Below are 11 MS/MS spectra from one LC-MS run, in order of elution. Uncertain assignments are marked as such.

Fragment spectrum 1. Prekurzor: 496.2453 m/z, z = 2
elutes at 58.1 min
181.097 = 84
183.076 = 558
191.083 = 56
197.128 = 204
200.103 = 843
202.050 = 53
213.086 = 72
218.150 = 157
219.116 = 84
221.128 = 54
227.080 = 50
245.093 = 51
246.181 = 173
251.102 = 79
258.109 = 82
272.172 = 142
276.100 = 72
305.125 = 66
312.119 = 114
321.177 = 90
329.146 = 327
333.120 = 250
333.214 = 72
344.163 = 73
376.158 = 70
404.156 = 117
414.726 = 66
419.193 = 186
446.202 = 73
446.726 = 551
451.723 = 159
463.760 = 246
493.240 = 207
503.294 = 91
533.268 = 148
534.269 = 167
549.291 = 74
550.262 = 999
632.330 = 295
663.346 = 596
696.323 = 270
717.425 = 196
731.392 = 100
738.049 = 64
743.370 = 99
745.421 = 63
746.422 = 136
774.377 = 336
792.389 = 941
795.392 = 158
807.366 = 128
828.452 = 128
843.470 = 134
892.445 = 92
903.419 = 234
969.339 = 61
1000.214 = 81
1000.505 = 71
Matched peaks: 550.262 = y5 | 792.389 = y7 | 200.103 = b2 | 663.346 = y6 | 183.076 = b2-NH3 | 774.377 = y7-H2O | 329.146 = b3 | 333.120 = internal-GGW(diox) | 903.419 = y8-NH3 | 493.240 = y4 | 419.193 = y3-NH3 | 451.723 = y8-H2O++ | 218.150 = y2 | 404.156 = internal-GGW(diox)A | 312.119 = b3-NH3 | 258.109 = internal-QE | 446.202 = internal-LGGW(diox) | 276.100 = internal-GW(diox)
Interpretation: AQELGGW(diox)AK (fairly high)

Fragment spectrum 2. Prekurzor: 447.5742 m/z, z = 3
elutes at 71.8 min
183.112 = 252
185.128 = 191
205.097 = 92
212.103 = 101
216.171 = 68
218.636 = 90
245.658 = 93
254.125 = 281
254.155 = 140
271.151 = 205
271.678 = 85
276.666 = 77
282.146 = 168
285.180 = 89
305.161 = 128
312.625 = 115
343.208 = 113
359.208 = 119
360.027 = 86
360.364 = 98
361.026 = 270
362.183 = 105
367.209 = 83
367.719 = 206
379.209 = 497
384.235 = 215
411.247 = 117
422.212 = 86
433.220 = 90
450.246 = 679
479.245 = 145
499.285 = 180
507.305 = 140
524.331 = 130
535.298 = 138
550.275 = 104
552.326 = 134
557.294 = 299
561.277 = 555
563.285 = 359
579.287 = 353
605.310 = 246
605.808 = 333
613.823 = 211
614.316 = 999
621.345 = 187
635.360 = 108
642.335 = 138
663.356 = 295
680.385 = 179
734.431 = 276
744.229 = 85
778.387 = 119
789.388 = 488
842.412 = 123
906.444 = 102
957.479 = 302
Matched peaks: 614.316 = y11++ | 450.246 = y4 | 561.277 = y5-H2O | 379.209 = y3 | 789.388 = y7 | 579.287 = y5 | 605.808 = y11-NH3++ | 957.479 = y9 | 557.294 = y10++ | 663.356 = b6 | 605.310 = y11-H2O++ | 384.235 = b3 | 271.151 = internal-NR | 282.146 = internal-AQ(-nh3)V | 479.245 = y9++ | 535.298 = b5-NH3 | 552.326 = b5 | 524.331 = a5 | 305.161 = y2-NH3 | 842.412 = y8-H2O | 635.360 = a6 | 362.183 = y3-NH3 | 205.097 = internal-GF | 433.220 = y4-NH3 | 367.209 = b3-NH3 | 276.666 = b5++
Interpretation: LNRPAQ(-nh3)VEAGFR (medium)

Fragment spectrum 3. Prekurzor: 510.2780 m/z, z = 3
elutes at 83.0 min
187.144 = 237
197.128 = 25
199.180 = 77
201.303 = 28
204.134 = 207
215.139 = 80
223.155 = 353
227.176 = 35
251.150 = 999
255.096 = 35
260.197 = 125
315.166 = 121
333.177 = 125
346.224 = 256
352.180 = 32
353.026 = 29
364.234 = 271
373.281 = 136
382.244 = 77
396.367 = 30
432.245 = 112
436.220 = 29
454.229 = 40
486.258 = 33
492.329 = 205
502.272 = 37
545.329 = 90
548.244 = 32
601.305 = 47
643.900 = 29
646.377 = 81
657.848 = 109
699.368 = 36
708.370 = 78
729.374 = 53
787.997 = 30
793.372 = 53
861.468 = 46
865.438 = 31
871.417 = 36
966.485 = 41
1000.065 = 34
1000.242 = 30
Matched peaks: 187.144 = a2 | 204.134 = y2 | 333.177 = y3 | 315.166 = y3-H2O | 432.245 = y4 | 657.848 = y12++ | 545.329 = y5 | 646.377 = y6 | 215.139 = b2 | 708.370 = y13++ | 601.305 = y11++ | 861.468 = y8 | 966.485 = b9-H2O | 454.229 = internal-ID(-h2o)KD | 699.368 = y13-H2O++ | 865.438 = b8-H2O | 197.128 = b2-H2O
Interpretation: ITID(-h2o)KDNTTIVEGK (low); alternatively ITIDKD(-h2o)NTTIVEGK (low)

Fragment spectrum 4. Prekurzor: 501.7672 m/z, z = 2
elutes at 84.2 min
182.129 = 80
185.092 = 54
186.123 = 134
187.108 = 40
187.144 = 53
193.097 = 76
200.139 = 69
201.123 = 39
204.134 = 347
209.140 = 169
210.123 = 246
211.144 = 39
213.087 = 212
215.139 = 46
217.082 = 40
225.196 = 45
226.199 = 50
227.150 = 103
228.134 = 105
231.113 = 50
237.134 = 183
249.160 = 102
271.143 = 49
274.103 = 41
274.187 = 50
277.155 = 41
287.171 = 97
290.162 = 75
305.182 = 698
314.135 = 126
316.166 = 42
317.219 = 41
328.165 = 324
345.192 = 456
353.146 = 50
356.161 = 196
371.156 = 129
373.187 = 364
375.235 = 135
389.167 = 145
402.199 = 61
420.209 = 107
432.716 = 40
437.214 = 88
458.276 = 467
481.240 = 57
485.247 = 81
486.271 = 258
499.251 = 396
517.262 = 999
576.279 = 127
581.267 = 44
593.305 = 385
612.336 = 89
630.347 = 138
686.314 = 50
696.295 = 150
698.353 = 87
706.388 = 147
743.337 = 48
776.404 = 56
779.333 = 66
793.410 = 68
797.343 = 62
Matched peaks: none
Interpretation: unassigned

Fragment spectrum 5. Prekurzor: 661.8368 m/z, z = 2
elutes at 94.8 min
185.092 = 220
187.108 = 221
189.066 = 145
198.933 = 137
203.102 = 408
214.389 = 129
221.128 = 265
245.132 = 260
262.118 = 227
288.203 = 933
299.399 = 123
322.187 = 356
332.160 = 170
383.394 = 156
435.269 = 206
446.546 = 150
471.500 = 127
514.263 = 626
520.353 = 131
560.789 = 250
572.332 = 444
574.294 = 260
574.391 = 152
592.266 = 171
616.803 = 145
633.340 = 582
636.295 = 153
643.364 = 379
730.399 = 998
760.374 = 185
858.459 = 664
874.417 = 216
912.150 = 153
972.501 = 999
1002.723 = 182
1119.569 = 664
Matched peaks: 972.501 = y8 | 730.399 = y6 | 1119.569 = y9 | 858.459 = y7 | 572.332 = y4 | 203.102 = b2 | 643.364 = y5 | 322.187 = y2 | 262.118 = internal-FN | 185.092 = b2-H2O | 435.269 = y3 | 592.266 = b5 | 332.160 = b3-H2O
Interpretation: TTFNQSAHIRF isolated at M+1 (high)

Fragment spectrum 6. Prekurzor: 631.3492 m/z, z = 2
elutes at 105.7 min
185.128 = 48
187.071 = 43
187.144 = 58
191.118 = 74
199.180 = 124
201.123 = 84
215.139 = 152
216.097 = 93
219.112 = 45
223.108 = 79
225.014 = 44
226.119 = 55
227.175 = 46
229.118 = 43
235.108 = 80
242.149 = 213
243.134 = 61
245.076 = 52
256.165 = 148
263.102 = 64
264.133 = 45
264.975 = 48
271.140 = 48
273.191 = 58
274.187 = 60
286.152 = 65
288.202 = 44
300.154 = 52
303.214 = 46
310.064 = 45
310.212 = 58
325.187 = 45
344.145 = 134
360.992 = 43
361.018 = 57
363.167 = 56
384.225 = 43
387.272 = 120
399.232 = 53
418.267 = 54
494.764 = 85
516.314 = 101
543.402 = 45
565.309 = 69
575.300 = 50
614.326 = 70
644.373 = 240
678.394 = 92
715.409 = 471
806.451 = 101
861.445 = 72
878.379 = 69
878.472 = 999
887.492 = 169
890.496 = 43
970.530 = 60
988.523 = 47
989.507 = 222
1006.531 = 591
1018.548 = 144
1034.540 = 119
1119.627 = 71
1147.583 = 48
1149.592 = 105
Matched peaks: 878.472 = y7 | 1006.531 = y8 | 715.409 = y6 | 644.373 = y5 | 989.507 = y8-NH3 | 242.149 = internal-IQ | 215.139 = internal-EL-CO | 256.165 = b3 | 387.272 = y3 | 516.314 = y4 | 494.764 = y8-H2O++ | 235.108 = internal-YA | 861.445 = y7-NH3 | 1119.627 = y9 | 243.134 = internal-EL | 274.187 = y2 | 363.167 = internal-QYA | 185.128 = internal-AI | 384.225 = b4
Interpretation: AAIQYAQELVR (high)

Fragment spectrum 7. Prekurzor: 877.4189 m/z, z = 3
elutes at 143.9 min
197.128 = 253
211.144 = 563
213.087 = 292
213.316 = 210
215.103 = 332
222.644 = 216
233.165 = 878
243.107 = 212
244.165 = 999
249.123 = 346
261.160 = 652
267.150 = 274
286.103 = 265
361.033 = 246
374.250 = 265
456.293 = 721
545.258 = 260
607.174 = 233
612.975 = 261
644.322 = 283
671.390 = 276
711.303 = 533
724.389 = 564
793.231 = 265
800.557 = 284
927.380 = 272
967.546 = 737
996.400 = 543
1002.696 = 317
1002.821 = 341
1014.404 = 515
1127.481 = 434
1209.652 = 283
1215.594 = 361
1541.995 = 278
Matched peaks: 244.165 = y2 | 967.546 = y9 | 996.400 = b10-H2O | 711.303 = b7 | 1014.404 = b10 | 1127.481 = b11 | 644.322 = y6 | 1209.652 = y11 | 927.380 = b9 | 545.258 = y5
Interpretation: HGVSNSESESIFFNQPLIVADDPK (fairly high)

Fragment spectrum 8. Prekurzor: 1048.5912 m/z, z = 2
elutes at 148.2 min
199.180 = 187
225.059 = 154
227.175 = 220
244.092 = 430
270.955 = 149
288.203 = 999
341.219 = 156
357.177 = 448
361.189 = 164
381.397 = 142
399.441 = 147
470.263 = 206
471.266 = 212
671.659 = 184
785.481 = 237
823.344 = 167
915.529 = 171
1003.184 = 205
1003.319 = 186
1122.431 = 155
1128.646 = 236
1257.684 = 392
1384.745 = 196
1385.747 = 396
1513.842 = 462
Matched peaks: 288.203 = y2 | 357.177 = internal-INE | 1385.747 = y12 iso1 | 785.481 = y7 | 227.175 = b2 | 470.263 = b4 | 1384.745 = y12 | 199.180 = a2 | 341.219 = b3
Interpretation: IINELKQENVEGIIVDLR isolated at M+1 (medium); alternatively IINELKQEN(deam)VEGIIVDLR (very low)

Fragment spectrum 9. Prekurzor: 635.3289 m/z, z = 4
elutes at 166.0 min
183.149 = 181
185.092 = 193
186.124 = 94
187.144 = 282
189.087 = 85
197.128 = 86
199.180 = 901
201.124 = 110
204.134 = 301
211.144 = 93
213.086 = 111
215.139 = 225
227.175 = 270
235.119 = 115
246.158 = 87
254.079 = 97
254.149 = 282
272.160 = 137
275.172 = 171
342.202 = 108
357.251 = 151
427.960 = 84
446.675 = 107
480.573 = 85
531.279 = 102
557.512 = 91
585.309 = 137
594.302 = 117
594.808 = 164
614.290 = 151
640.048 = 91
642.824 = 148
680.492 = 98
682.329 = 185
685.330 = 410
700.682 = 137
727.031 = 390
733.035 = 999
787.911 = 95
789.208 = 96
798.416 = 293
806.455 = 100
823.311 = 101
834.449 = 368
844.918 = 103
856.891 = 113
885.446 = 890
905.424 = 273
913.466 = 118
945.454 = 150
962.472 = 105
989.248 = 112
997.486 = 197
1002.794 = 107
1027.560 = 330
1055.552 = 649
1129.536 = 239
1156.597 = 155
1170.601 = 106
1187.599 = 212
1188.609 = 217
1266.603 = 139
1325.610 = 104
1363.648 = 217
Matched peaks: 733.035 = y20+++ | 199.180 = a2 | 204.134 = y2 | 227.175 = b2 | 1129.536 = y11 | 1363.648 = y13 | 1187.599 = b22-H2O++ | 682.329 = y13++ | 275.172 = y3 | 945.454 = y17++ | 1266.603 = y12 | 700.682 = y19+++ | 913.466 = y9 | 342.202 = b3 | 186.124 = y2-H2O
Interpretation: LLDPPLHEFLPHTDAEID(-h2o)DLAGK (very low); alternatively LLDPPLHEFLPHTDAEIDD(-h2o)LAGK (very low); alternatively LLDPPLHEFLPHTDAE(-h2o)IDDLAGK (very low)

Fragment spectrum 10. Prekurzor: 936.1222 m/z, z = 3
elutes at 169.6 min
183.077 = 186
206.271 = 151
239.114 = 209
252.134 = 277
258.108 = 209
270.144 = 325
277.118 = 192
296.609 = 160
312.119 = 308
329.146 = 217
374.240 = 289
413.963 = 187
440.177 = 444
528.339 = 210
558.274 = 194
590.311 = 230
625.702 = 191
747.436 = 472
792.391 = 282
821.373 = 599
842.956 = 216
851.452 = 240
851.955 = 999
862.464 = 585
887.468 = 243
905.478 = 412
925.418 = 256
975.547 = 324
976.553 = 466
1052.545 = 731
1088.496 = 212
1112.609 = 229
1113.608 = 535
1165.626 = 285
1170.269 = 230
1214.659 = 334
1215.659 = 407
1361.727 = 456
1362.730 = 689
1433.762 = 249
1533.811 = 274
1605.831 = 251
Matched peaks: 1052.545 = y10 | 821.373 = b14++ | 440.177 = b4 | 905.478 = y9 | 312.119 = b3 | 374.240 = y4 | 1165.626 = y11 | 792.391 = y8 | 925.418 = b8 | 887.468 = y9-H2O | 590.311 = y6 | 329.146 = internal-AEQ | 1088.496 = b9 | 258.108 = internal-EAG | 183.077 = b2
Interpretation: (pyro)-EAEQLKDEYISSEHLFIAMSEAGVK (low)

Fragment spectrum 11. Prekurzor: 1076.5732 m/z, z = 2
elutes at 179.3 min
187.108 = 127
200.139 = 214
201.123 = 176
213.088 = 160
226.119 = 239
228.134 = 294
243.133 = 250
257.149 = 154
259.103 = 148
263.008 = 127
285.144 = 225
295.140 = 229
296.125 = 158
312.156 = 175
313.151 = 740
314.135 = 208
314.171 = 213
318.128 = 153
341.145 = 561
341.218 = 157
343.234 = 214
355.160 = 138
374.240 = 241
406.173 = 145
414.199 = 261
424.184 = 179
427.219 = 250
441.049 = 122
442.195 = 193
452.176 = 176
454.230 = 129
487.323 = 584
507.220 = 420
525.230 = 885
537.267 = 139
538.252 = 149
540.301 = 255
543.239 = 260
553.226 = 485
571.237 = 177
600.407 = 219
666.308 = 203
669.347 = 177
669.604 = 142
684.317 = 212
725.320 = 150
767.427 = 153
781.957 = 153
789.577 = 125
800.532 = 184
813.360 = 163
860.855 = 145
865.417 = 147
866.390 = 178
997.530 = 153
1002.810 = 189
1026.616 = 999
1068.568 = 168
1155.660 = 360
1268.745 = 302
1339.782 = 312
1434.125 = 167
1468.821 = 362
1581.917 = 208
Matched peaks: 1026.616 = y9 | 487.323 = y4 | 553.226 = b6-H2O | 1468.821 = y13 | 1155.660 = y10 | 1339.782 = y12 | 1268.745 = y11 | 543.239 = a6 | 540.301 = internal-PESLI | 427.219 = internal-PESL | 374.240 = y3 | 600.407 = y5 | 314.171 = internal-IEA | 684.317 = b7 | 314.135 = internal-PES | 1581.917 = y14 | 666.308 = b7-H2O | 800.532 = y7 | 866.390 = b9-H2O | 571.237 = b6 | 813.360 = b8 | 213.088 = b2 | 296.125 = internal-PES-H2O | 341.218 = internal-ILN
Interpretation: (pyro)-ETSDGVIEALEPESLILNLK (very low)

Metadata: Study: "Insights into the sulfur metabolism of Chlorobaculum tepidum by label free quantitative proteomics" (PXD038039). Biological source: Chlorobaculum tepidum TLS. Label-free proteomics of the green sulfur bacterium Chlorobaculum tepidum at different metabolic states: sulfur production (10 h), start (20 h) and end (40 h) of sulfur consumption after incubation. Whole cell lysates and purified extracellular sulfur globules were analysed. Lysis in S-TRAP buffer, TCEP/IAA, S-TRAP digestion, C18 desalting; nanoLC (C18, 45 min gradient for globules, 180 min for cells) on Orbitrap Fusion Lumos, DDA, HCD. Sample details: material: whole cell lysate; time: 40 hours post incubation. Proteins were subjected to digestion with trypsin. Note that fragmentation was by HCD.